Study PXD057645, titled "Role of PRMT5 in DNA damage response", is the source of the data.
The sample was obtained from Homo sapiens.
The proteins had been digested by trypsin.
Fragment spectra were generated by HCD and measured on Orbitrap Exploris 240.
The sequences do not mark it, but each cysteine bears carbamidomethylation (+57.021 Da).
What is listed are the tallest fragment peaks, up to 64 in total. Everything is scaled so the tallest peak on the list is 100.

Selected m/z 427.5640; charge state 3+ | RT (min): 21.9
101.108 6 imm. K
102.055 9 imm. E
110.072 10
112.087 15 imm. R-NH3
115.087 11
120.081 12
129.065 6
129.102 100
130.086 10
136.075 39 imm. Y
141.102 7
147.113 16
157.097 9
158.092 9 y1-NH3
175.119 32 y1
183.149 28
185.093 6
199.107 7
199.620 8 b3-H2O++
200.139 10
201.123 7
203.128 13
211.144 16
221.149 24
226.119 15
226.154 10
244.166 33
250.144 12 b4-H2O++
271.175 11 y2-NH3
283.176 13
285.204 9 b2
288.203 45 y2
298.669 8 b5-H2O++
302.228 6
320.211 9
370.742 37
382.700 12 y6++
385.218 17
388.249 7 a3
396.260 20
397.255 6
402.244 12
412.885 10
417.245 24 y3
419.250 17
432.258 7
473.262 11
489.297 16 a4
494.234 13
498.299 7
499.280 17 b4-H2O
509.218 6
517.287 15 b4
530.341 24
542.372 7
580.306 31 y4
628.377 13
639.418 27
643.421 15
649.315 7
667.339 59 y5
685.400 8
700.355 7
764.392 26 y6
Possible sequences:
- RKMTPSYEIR | 99%
Mods: none
Share of listed intensity explained: 39%
Backbone bonds with an ion: 7 of 9
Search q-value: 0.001
Organism: Homo sapiens
Observed mass: 1279.670 Da
Order taken from the database: R1-K2, M3-T4